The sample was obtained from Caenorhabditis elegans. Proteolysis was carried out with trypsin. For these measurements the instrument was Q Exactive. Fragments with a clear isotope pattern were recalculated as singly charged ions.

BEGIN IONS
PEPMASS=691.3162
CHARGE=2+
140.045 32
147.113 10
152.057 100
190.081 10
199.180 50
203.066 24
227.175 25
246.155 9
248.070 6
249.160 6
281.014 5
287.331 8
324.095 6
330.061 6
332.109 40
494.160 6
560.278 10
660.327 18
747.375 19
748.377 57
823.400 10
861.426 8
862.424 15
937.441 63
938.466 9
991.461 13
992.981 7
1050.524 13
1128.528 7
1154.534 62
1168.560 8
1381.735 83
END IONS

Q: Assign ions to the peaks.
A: 246.155 is y2, 660.327 is y6, 823.400 is y7, 937.441 is y8, 1050.524 is y9, 203.066 is b2, 332.109 is b3

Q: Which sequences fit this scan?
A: SDEINYDDLAAR (prob. 99%)